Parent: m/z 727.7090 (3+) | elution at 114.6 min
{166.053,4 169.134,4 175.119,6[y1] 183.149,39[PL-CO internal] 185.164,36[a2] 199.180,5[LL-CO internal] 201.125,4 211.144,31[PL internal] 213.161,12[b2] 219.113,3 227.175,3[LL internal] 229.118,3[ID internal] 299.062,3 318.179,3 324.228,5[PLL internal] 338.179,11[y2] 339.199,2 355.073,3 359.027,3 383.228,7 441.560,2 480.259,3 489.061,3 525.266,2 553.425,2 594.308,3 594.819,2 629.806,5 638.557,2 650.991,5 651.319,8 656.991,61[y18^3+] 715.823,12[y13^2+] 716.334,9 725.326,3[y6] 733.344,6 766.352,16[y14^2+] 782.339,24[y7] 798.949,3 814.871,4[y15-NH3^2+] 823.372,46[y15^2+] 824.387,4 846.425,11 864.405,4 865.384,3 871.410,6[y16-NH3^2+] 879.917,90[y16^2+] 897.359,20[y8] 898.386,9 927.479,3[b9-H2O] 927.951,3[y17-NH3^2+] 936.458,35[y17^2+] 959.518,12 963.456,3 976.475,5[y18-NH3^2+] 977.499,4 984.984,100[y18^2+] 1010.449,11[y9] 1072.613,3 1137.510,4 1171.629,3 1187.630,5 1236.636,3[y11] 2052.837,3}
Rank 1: LVPLLNTGDIIIDGGNSEYR and a sodium ion in place of a proton (+21.982 Da), position not fixed by the fragments
Est. probability: 0.90
Neutral mass: 2180.105 Da

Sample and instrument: Sample origin: Cricetulus griseus. Protease used: trypsin. Spectra were acquired by HCD fragmentation; the instrument was Orbitrap Eclipse.